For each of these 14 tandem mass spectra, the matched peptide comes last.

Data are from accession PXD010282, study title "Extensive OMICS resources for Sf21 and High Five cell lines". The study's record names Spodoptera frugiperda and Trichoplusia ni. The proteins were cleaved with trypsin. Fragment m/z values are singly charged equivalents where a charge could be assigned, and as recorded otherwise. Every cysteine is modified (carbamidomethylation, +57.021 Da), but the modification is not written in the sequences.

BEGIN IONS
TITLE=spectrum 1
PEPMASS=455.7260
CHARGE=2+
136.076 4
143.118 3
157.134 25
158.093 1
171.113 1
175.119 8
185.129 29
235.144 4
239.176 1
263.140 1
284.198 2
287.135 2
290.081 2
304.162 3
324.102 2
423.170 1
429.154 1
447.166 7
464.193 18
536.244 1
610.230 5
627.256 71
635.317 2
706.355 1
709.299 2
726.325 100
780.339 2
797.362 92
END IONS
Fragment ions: 175.119 y1 +R; 304.162 y2 +E; 464.193 y3 +C; 627.256 y4 +Y; 726.325 y5 +V; 797.362 y6 +A; 185.129 b2 +IA; 284.198 b3 +V; 158.093 y1-NH3; 287.135 y2-NH3; 447.166 y3-NH3; 610.230 y4-NH3; 709.299 y5-NH3; 780.339 y6-NH3; 157.134 a2; 143.118 int. AV-CO; 171.113 int. AV; 235.144 int. VY-CO; 263.140 int. VY; 290.081 int. CE; 324.102 int. YC; 423.170 int. VYC; 136.076 Y immonium
Best hit: IAVYCER, 0.99
Monoisotopic mass: 909.4378 Da
Share of listed intensity explained: 98%

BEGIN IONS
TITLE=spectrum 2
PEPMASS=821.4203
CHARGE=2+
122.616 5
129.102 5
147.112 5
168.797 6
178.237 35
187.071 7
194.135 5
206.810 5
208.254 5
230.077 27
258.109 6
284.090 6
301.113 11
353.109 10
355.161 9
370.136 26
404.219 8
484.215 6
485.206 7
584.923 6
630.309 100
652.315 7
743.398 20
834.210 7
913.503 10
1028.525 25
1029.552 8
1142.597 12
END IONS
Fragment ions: 147.112 y1 +K; 404.219 y3 +QE; 630.309 y5 +PE; 743.398 y6 +L; 913.503 y8 +GL; 1028.525 y9 +D; 230.077 b2 +DN; 301.113 b3 +A; 129.102 y1-H2O; 284.090 b3-NH3; 370.136 b4-H2O; 258.109 int. EQ; 355.161 int. PEQ
Best hit: DNASLLDGLLPEQEK, 0.99
Monoisotopic mass: 1640.8257 Da
Share of listed intensity explained: 66%

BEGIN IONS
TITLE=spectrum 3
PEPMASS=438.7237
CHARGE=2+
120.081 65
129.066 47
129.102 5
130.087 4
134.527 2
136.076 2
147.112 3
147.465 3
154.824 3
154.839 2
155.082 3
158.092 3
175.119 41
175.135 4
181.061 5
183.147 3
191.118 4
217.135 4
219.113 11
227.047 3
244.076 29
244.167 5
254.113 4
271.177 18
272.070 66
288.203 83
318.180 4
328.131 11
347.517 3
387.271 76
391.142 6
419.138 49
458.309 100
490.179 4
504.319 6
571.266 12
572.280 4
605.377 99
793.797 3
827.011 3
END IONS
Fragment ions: 175.119 y1 +R; 288.203 y2 +L; 387.271 y3 +V; 458.309 y4 +A; 605.377 y5 +F; 272.070 b2 +(-17.03)-QC; 419.138 b3 +F; 490.179 b4 +A; 158.092 y1-NH3; 271.177 y2-NH3; 244.076 a2; 391.142 a3; 191.118 int. FA-CO; 219.113 int. FA; 318.180 int. FAV; 120.081 F immonium
Best hit: (-17.03)-QCFAVLR, 0.99
Monoisotopic mass: 875.4324 Da
Share of listed intensity explained: 82%

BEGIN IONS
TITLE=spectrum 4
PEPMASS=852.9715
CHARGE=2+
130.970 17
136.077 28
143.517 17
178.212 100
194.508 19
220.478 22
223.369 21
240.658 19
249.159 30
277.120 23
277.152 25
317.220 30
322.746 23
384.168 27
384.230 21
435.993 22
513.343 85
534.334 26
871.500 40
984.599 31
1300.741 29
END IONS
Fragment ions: 317.220 y3 +LGK; 513.343 y5 +PV; 871.500 y8 +LNM; 984.599 y9 +I; 1300.741 y12 +TSQ; 277.152 b2 +LY; 249.159 a2; 136.077 Y immonium
Best hit: LYQTSQILNMPVLGK, 0.90
Monoisotopic mass: 1703.9280 Da
Share of listed intensity explained: 46%

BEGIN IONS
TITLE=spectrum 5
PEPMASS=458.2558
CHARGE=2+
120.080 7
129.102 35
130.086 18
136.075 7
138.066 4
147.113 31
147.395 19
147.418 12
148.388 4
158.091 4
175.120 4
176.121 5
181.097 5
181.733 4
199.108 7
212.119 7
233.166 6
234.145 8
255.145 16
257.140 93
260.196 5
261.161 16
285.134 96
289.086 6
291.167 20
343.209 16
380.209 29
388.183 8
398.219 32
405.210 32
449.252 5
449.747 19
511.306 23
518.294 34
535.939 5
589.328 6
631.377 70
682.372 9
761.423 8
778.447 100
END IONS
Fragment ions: 147.113 y1 +K; 234.145 y2 +S; 291.167 y3 +G; 405.210 y4 +N; 518.294 y5 +L; 631.377 y6 +I; 778.447 y7 +F; 285.134 b2 +HF; 398.219 b3 +I; 511.306 b4 +L; 682.372 b6 +NG; 129.102 y1-H2O; 130.086 y1-NH3; 388.183 y4-NH3; 761.423 y7-NH3; 380.209 b3-H2O; 257.140 a2; 449.252 precursor-H2O(2+); 449.747 precursor-NH3(2+); 233.166 int. FI-CO; 261.161 int. FI; 120.080 F immonium
Best hit: HFILNGSK, 0.99
Monoisotopic mass: 914.4974 Da
Share of listed intensity explained: 84%

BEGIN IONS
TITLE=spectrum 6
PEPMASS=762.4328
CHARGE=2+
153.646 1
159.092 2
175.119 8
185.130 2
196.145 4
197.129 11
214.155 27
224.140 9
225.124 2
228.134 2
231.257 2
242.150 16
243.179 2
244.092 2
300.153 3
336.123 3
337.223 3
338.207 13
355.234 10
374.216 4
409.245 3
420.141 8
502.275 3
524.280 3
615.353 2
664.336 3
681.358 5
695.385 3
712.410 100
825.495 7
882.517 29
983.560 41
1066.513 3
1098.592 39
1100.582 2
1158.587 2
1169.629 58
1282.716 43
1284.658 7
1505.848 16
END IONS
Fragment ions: 175.119 y1 +R; 374.216 y3 +QA; 502.275 y4 +Q; 615.353 y5 +L; 712.410 y6 +P; 825.495 y7 +I; 882.517 y8 +G; 983.560 y9 +T; 1098.592 y10 +D; 1169.629 y11 +A; 1282.716 y12 +L; 242.150 b2 +QL; 355.234 b3 +L; 695.385 y6-NH3; 224.140 b2-H2O; 225.124 b2-NH3; 337.223 b3-H2O; 338.207 b3-NH3; 409.245 b4-NH3; 681.358 b7-H2O; 214.155 a2; 185.130 int. LA
Best hit: QLLADTGIPLQQAR, 0.99
Monoisotopic mass: 1522.8467 Da
Share of listed intensity explained: 85%

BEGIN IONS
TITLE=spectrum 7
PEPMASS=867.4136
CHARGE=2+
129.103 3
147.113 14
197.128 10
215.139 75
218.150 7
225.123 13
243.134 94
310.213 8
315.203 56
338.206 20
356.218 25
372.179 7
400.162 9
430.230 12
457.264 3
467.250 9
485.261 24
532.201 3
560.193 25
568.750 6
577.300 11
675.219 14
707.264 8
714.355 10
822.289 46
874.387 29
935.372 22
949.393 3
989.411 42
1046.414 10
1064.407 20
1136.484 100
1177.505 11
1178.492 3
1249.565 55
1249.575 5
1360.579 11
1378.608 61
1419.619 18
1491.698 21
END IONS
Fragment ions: 147.113 y1 +K; 218.150 y2 +A; 315.203 y3 +P; 430.230 y4 +D; 577.300 y5 +F; 714.355 y6 +H; 874.387 y7 +C; 989.411 y8 +D; 1136.484 y9 +F; 568.750 y9(2+); 1249.565 y10 +I; 1378.608 y11 +E; 1491.698 y12 +I; 243.134 b2 +EL; 356.218 b3 +I; 485.261 b4 +E; 1419.619 b11; 129.103 y1-H2O; 225.123 b2-H2O; 338.206 b3-H2O; 467.250 b4-H2O; 215.139 a2; 457.264 a4; 400.162 int. HFD; 560.193 int. FDCH
Best hit: ELIEIFDCHFDPAK, 0.99
Monoisotopic mass: 1732.8131 Da
Share of listed intensity explained: 80%

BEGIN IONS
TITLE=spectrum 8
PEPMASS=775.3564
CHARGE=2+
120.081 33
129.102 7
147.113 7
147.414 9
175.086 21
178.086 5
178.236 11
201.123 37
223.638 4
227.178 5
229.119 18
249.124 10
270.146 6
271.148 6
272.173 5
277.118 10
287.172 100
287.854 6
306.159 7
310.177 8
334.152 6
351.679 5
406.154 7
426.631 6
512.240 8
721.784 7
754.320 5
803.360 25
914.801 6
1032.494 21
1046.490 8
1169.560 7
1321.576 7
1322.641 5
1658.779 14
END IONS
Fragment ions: 147.113 y1 +K; 310.177 y2 +Y; 512.240 y4 +SD; 803.360 y6 +YQ; 229.119 b2 +DI; 129.102 y1-H2O; 201.123 a2; 120.081 F immonium
Best hit: DIFEEIYQSDYK, 0.90
Monoisotopic mass: 1548.6984 Da
Share of listed intensity explained: 31%

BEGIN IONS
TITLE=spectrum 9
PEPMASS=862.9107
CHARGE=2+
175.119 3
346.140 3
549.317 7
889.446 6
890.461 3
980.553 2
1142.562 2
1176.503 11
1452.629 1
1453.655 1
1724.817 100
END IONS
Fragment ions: 175.119 y1 +R; 549.317 y5; 889.446 y8 +PQD; 346.140 b3 +(-17.03)-QYA; 1176.503 b11; 1142.562 y11-NH3; 1724.817 precursor
Best hit: (-17.03)-QYAGYGGRPQDFAGVR, 0.90
Monoisotopic mass: 1723.8067 Da
Share of listed intensity explained: 95%

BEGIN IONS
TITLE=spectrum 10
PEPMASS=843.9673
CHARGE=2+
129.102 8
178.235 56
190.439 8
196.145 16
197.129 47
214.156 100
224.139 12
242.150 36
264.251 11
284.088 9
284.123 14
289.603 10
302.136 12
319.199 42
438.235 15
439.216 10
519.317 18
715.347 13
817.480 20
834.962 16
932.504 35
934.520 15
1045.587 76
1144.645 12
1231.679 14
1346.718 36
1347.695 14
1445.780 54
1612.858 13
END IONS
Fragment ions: 319.199 y3 +ATK; 519.317 y5 +SI; 817.480 y8 +NAI; 932.504 y9 +D; 1045.587 y10 +I; 1144.645 y11 +V; 1231.679 y12 +S; 1346.718 y13 +D; 1445.780 y14 +V; 242.150 b2 +QI; 129.102 y1-H2O; 224.139 b2-H2O; 438.235 b4-H2O; 439.216 b4-NH3; 214.156 a2; 834.962 precursor-H2O(2+); 284.123 int. VDS-H2O; 302.136 int. VDS
Best hit: QIVDSVIDNAISIATK, 0.99
Monoisotopic mass: 1685.9200 Da
Share of listed intensity explained: 71%

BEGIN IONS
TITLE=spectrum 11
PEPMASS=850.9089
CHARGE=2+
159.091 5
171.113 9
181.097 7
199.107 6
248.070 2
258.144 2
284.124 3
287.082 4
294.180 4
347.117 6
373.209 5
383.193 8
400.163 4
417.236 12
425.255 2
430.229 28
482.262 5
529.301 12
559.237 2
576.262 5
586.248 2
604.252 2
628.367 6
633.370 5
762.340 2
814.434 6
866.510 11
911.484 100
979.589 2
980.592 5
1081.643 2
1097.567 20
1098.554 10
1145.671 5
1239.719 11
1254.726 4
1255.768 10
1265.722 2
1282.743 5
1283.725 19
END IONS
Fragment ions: 373.209 y3 +PEK; 430.229 y4 +G; 529.301 y5 +V; 628.367 y6 +V; 814.434 y8 +GE; 911.484 y9 +P; 1097.567 y10 +W; 171.113 b2 +LG; 258.144 b3 +S; 604.252 b5 +CW; 400.163 b4-H2O; 586.248 b5-H2O; 576.262 a5; 248.070 int. SC; 284.124 int. PGE; 347.117 int. CW; 383.193 int. PGEV; 482.262 int. PGEVV; 159.091 W immonium
Best hit: LGSCWWPGEVVGPEK, 0.99
Monoisotopic mass: 1699.8028 Da
Share of listed intensity explained: 64%

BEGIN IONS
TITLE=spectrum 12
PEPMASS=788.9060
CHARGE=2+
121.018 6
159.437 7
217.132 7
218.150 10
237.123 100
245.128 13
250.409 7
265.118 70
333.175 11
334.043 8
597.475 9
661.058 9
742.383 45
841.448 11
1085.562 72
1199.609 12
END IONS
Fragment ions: 218.150 y2 +AK; 333.175 y3 +D; 742.383 y6 +YFV; 841.448 y7 +V; 1085.562 y9 +PF; 1199.609 y10 +N; 265.118 b2 +TY; 237.123 a2; 217.132 int. PF-CO; 245.128 int. PF
Best hit: TYINPFVYFVDAK, 0.99
Monoisotopic mass: 1575.7973 Da
Share of listed intensity explained: 89%

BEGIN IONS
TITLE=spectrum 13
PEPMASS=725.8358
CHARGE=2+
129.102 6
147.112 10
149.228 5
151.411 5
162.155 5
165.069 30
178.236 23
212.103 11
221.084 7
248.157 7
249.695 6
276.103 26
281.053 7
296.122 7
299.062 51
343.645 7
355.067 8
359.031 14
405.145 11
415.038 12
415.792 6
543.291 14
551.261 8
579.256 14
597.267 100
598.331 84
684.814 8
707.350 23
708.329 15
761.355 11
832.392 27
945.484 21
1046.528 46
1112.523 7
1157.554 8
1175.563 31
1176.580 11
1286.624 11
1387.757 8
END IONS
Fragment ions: 147.112 y1 +K; 248.157 y2 +T; 761.355 y6; 832.392 y7 +A; 945.484 y8 +L; 1046.528 y9 +T; 1175.563 y10 +E; 276.103 b2 +M(+15.99)Q; 405.145 b3 +E; 129.102 y1-H2O; 1157.554 y10-H2O; 1286.624 y11-NH3; 212.103 b2-CH4SO
Best hit: M(+15.99)QETLANHDFTK, 0.99
Monoisotopic mass: 1449.6558 Da
Share of listed intensity explained: 32%

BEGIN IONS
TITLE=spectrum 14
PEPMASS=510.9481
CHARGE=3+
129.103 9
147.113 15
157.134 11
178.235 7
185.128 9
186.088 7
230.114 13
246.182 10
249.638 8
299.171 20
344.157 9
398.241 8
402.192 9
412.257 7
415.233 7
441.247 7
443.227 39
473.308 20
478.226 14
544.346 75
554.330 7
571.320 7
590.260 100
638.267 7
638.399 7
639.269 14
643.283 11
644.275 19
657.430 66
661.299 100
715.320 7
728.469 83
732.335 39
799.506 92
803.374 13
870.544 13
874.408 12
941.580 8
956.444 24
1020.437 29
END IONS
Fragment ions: 147.113 y1 +K; 246.182 y2 +V; 473.308 y4 +NI; 544.346 y5 +A; 657.430 y6 +I; 728.469 y7 +A; 799.506 y8 +A; 870.544 y9 +A; 941.580 y10 +A; 230.114 b2 +TQ; 344.157 b3 +N; 443.227 b4 +V; 590.260 b5 +M(+15.99); 661.299 b6 +A; 732.335 b7 +A; 803.374 b8 +A; 874.408 b9 +A; 129.103 y1-H2O; 643.283 b6-H2O; 644.275 b6-NH3; 415.233 a4; 157.134 int. AI-CO; 185.128 int. AI; 186.088 int. AN; 299.171 int. IAN; 398.241 int. ANIV; 412.257 int. IANI
Best hit: TQNVM(+15.99)AAAAIANIVK, 0.99
Monoisotopic mass: 1529.8236 Da
Share of listed intensity explained: 85%